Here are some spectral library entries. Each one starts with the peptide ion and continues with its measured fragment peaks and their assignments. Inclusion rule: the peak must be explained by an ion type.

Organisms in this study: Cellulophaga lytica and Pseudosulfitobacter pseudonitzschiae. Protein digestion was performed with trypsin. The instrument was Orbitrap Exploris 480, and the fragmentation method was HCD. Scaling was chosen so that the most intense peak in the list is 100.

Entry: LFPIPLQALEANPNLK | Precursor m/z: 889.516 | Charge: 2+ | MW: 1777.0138
mass	Abundance	Annotation
1517.8639	12.3	y14
1307.7314	100.0	b12
1210.6744	7.6	y11
1097.5885	19.4	y10
1080.5613	8.0	y10-NH3
969.5342	22.1	y9
898.4999	17.8	y8
832.9652	6.4	y15^2+
785.4189	12.1	y7
759.4420	14.1	y14^2+
656.3790	10.5	y6
654.3696	52.0	y12^2+
645.8646	6.3	y12-NH3^2+
585.3368	8.0	y5
540.2917	4.1	y10-H2O^2+
523.3240	3.2	internal PLQAL
471.2936	22.7	b4
454.2685	4.8	y4-NH3
443.3026	4.2	a4
410.2416	9.8	internal PLQA
358.2119	31.8	b3
339.2026	13.8	internal PLQ
261.1591	26.2	b2
245.1288	2.8	internal FP
242.1878	2.7	y2-H2O
233.1646	17.4	a2
228.1348	7.9	internal NL
212.1046	8.2	internal NP
211.1446	26.2	internal PI
200.1398	4.4	internal NL-CO
184.1090	3.0	internal NP-CO
183.1492	42.1	internal PI-CO
147.1128	4.8	y1
129.1025	13.5	y1-H2O
120.0810	10.9	immonium F
101.0722	2.3	immonium Q
Match probability: 99%

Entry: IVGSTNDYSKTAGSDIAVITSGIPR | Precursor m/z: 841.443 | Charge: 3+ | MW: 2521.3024
mass	Abundance	Annotation
1496.6906	8.8	b15
1457.7906	12.8	y15
1356.7596	9.6	y14
1237.6121	4.8	b12
1228.7017	4.3	y12
1205.1165	8.8	y24^2+
1166.5703	3.9	b11
1146.5801	8.9	y23-H2O^2+
1127.0763	6.4	y22^2+
1083.5592	10.9	y21^2+
1033.0354	8.4	y20^2+
976.0147	5.0	y19^2+
918.5037	8.5	y18^2+
913.5491	74.9	y9
850.4000	4.2	b8
836.9658	6.4	y17^2+
832.4042	11.4	b17-H2O^2+ iso1
831.9061	7.6	b17-H2O^2+
805.3854	11.5	b16^2+
796.3778	6.6	b16-H2O^2+
748.8477	33.5	b15^2+
743.4424	100.0	y7
740.3430	7.2	b15-H2O^2+ iso1
739.8433	6.2	b15-H2O^2+
687.3284	6.1	b7
630.3580	94.8	y6
529.3096	40.0	y5
442.2777	25.0	y4
385.2567	3.8	y3
357.2139	4.9	b4
331.1249	4.2	internal TND
272.1720	30.0	y2
270.1813	9.3	b3
255.1450	6.8	y2-NH3
213.1600	39.7	b2
185.1651	86.8	a2
175.1194	4.6	y1
136.0759	9.5	immonium Y
Match probability: 99%

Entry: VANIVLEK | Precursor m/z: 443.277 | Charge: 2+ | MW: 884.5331
mass	Abundance	Annotation
786.4727	100.0	y7
769.4482	11.0	y7-NH3
715.4349	97.1	y6
698.4115	8.1	y6-NH3
601.3934	21.6	y5
488.3084	48.5	y4
440.2891	8.1	internal NIVL
398.2416	15.5	b4
389.2399	45.5	y3
381.2115	3.4	b4-NH3
370.2440	5.4	a4
342.2036	3.6	internal VLE
327.2032	26.3	internal NIV
299.1715	12.0	internal ANI
285.1560	17.6	b3
276.1555	15.9	y2
258.1449	11.2	y2-H2O
243.1353	2.1	internal LE
228.1342	19.1	internal NI
215.1393	4.1	internal LE-CO
213.1604	8.4	internal IV
200.1393	15.1	internal NI-CO
186.0874	7.3	internal AN
185.1647	5.4	internal IV-CO
171.1128	45.5	b2
147.1129	28.2	y1
143.1179	76.4	a2
130.0863	13.5	y1-NH3
129.1023	32.3	y1-H2O
Match probability: 99%

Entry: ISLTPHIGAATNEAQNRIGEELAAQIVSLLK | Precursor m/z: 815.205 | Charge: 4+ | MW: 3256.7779
mass	Abundance	Annotation
1305.2301	9.5	y25^2+
1229.6265	17.1	b24^2+
1194.1094	25.0	b23^2+
1158.6136	22.2	b22^2+
1149.6078	10.3	b22-H2O^2+
1102.0648	100.0	b21^2+
1098.5996	9.9	y20^2+
1048.9152	18.7	y30^3+
1037.5247	12.3	b20^2+
977.0688	16.7	y18^2+
948.5145	26.5	y27^3+
942.5974	38.0	y9
941.5522	14.3	y17^2+
871.5600	44.1	y8
800.5288	35.3	y7
783.4955	11.2	y7-NH3
735.3766	24.5	b21^3+ iso1
735.0456	15.4	b21^3+
672.4662	41.3	y6
592.3005	9.2	b17^3+
559.3814	28.5	y5
460.3152	27.1	y4
427.7672	9.0	y8-NH3^2+
260.1983	13.2	y2
235.1194	14.6	internal PH
201.1238	26.8	b2
200.1039	8.8	internal AQ
173.1288	16.2	a2
147.1128	14.5	y1
129.1022	13.7	y1-H2O
101.0715	14.6	immonium Q
Match probability: 99%

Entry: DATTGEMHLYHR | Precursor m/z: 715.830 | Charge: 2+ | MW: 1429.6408
mass	Abundance	Annotation
1143.5377	73.8	y9
1119.4717	14.9	b10
1042.4897	100.0	y8
1025.4575	5.9	y8-NH3
985.4688	36.5	y7
956.4135	25.8	b9
928.4202	6.1	a9
856.4264	65.8	y6
843.3266	31.1	b8
725.3851	72.7	y5
706.8218	52.7	precursor-H2O^2+
688.2643	5.2	b7-H2O
658.3157	35.7	y11^2+
622.7969	78.4	y10^2+
614.2825	11.8	y10-NH3^2+
613.7913	22.4	y10-H2O^2+
588.3273	53.2	y4
572.2717	62.8	y9^2+
557.2184	13.3	b6-H2O
521.7484	31.4	y8^2+
475.2416	71.8	y3
428.7128	11.9	y6^2+
428.1738	8.1	b5-H2O
371.1555	25.7	b4-H2O
312.1785	33.9	y2
288.1187	24.4	b3
270.1083	20.1	b3-H2O
260.1226	5.5	a3
187.0715	35.3	b2
175.1194	71.6	y1
159.0763	31.6	a2
136.0748	9.7	immonium Y
110.0708	7.3	immonium H
Match probability: 99%

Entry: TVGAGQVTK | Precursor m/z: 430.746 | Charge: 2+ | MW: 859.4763
mass	Abundance	Annotation
759.4392	2.9	y8
660.3680	100.0	y7
643.3425	1.7	y7-NH3
642.3594	2.0	y7-H2O
603.3452	5.3	y6
532.3085	7.8	y5
514.2585	3.1	b6
497.2358	1.2	b6-NH3
496.2531	1.2	b6-H2O
421.7391	1.4	precursor-H2O^2+
380.2234	1.3	y8^2+
368.1934	2.0	b5-H2O
347.2292	4.7	y3
314.1464	5.7	internal GAGQ
258.1453	2.5	b3
257.1248	1.1	internal AGQ
248.1608	4.8	y2
201.1236	17.8	b2
186.0876	2.3	internal GQ
173.1286	90.9	a2
147.1131	1.7	y1
129.1019	3.4	y1-H2O
101.0711	5.4	immonium Q
Match probability: 99%